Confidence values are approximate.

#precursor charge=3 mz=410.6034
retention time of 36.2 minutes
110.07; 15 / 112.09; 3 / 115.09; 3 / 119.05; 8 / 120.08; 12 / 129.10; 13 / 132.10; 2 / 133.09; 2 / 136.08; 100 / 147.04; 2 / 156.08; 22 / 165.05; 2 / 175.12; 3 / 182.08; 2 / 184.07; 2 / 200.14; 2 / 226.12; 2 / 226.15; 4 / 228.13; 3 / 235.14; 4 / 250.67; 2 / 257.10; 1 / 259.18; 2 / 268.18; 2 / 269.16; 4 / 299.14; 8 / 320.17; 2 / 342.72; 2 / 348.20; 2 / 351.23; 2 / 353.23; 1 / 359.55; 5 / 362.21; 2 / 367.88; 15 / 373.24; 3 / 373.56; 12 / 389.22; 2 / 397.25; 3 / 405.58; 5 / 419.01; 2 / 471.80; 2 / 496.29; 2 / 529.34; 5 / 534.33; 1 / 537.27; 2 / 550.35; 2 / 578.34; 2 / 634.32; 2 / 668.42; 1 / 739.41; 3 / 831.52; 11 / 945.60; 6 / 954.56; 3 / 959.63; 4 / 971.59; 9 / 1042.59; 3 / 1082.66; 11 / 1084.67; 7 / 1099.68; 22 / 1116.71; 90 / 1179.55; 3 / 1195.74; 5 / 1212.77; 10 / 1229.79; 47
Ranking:
1. KRFLRIQRL, strong
Modifications: none
Calculated monoisotopic mass: 1228.7880 Da
Intensity explained: 17%
Backbone bonds with an ion: 4 of 8
Taxon: Homo sapiens
Residues whose order the peaks leave open: K1-R2, F3-R5, I6-Q7
Matched peaks:
112.09: R-NH3 immonium
120.08: F immonium
132.10: y1
268.18: b2-NH3
342.72: b5-NH3(2+)
351.23: b5(2+)
471.80: b7(2+)
529.34: y4
668.42: y5-NH3
945.60: y7
1084.67: y8-NH3
1229.79: prec

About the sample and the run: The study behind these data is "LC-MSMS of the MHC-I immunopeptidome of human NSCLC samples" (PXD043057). Sample origin: Homo sapiens. Recorded for this sample: material: lung tumor tissue; clinical group: non-small cell lung carcinoma; extract: MHC class I immunoprecipitation (W6/32), eluted peptides. The spectra come from peptides that were not subjected to protease digestion. Acquisition was done on orbitrap.